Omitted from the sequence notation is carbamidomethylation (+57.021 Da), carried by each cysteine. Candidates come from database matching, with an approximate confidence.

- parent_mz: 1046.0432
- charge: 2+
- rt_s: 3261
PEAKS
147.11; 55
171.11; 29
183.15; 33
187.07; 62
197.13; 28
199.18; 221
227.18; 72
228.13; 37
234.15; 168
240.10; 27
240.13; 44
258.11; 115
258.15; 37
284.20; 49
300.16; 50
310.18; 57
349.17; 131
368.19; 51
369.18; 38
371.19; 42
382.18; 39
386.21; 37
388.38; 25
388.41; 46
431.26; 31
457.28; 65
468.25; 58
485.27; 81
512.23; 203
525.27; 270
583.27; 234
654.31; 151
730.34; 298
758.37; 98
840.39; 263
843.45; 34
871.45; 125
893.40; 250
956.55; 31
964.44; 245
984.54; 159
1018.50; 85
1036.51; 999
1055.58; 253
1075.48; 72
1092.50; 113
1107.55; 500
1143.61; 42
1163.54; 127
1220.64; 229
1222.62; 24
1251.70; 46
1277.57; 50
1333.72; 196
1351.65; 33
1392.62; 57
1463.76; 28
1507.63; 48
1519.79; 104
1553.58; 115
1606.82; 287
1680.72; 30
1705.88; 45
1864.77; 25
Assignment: KEQVSGELLAPVWEGGTYK
Estimated confidence: 99%
Mods: none
Theoretical neutral mass: 2090.0684 Da
Precursor error: +1.6 ppm
Intensity explained: 62%
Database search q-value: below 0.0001
From protein: Exodeoxyribonuclease (exoA, A0A0B7GZ74)
Protein positions: 41-59
Precursor neutral mass: 2090.072 Da
Assignments: 147.11 [y(1)], 310.18 [y(2)], 468.25 [y(4)], 525.27 [y(5)], 654.31 [y(6)], 840.39 [y(7)], 1036.51 [y(9)], 1107.55 [y(10)], 1220.64 [y(11)], 1333.72 [y(12)], 1519.79 [y(14)], 1606.82 [y(15)], 1705.88 [y(16)], 258.15 [b(2)], 386.21 [b(3)], 485.27 [b(4)], 758.37 [b(7)], 871.45 [b(8)], 984.54 [b(9)], 1055.58 [b(10)], 1251.70 [b(12)], 1018.50 [y(9)-H2O], 240.13 [b(2)-H2O], 368.19 [b(3)-H2O], 369.18 [b(3)-NH3], 457.28 [a(4)], 843.45 [a(8)], 956.55 [a(9)], 187.07 [GE internal], 197.13 [PV internal], 228.13 [QV internal], 240.10 [EQ-H2O internal], 258.11 [EQ internal], 300.16 [GEL internal]
Likely co-fragmented peptide: IIGEATDNNAQAYFAYDSK (2+, m/z 1045.99): 227.18 [b(2)], 234.15 [y(2)], 284.20 [b(3)], 349.17 [y(3)], 512.23 [y(4)], 583.27 [y(5)], 730.34 [y(6)], 893.40 [y(7)], 964.44 [y(8)], 1092.50 [y(9)], 1163.54 [y(10)], 1277.57 [y(11)]

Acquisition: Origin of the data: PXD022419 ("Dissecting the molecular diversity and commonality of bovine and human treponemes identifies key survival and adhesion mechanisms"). Comparative genomics of bovine digital dermatitis treponemes, human treponemes and a bovine gastrointestinal treponeme, supported by shotgun proteomics of the sequenced strains grown in routine culture. Proteomes were used to confirm expression of genes unique to bovine strains, such as the phosphate utilisation cluster and the mannuronic acid sugar pathway. Sample details: organism: Treponema phagedenis; material: cell pellet. The digesting enzyme was trypsin. Run on Q Exactive.